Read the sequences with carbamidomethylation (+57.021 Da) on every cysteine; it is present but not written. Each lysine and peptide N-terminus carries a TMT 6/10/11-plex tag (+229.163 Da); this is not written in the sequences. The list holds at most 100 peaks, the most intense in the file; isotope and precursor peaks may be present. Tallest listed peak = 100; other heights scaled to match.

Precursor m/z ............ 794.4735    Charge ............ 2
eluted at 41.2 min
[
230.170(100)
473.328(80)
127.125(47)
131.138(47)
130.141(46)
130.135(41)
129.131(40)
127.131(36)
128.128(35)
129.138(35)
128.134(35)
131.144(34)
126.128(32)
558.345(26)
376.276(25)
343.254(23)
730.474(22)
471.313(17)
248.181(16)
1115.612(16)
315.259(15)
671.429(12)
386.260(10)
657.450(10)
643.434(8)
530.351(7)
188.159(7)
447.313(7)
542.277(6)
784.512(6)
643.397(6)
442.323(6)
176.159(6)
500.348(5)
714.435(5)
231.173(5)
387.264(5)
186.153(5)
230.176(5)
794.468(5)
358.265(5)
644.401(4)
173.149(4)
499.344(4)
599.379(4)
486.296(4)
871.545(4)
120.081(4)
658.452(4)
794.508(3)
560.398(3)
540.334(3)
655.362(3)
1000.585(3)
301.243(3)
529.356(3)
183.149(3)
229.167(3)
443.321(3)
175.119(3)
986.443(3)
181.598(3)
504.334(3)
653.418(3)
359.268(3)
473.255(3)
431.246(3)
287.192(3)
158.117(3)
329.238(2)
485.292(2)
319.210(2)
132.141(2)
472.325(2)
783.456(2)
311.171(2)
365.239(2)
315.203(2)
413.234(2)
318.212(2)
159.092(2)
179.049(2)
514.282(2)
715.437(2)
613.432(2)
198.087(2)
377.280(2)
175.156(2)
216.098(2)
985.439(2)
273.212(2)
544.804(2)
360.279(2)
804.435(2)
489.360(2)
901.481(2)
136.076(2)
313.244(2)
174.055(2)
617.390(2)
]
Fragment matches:
  376.276 y1
  473.328 y2
  804.435 y5
  343.254 b1
  471.313 b2
  558.345 b3
  671.429 b4
  784.512 b5
  871.545 b6
  1000.585 b7
  1115.612 b8
  358.265 y1-18
  540.334 b3-18
  653.418 b4-18
  315.259 a1
  443.321 a2
  530.351 a3
  643.434 a4
  794.468 parent(2+)
  230.170 cleaved tag
  126.128 tag reporter
  127.125 tag reporter
  127.131 tag reporter
  128.128 tag reporter
  128.134 tag reporter
  129.131 tag reporter
  129.138 tag reporter
  130.135 tag reporter
  130.141 tag reporter
  131.138 tag reporter
  131.144 tag reporter
  132.141 tag reporter M+1
  231.173 cleaved tag M+1
  377.280 y1 M+1
Top candidate: IQSILSEDPK, probability 99%
Theoretical neutral mass: 1586.9285 Da | Mass error: +2.5 ppm | Taxon: Rattus norvegicus | Measured neutral mass: 1586.932 Da | Order taken from the database: none

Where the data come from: The sample was obtained from Rattus norvegicus. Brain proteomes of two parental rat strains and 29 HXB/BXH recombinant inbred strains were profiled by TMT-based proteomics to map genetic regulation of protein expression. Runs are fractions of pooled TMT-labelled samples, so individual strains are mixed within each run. Proteins were proteolysed with trypsin. Acquisition: HCD on Orbitrap Fusion.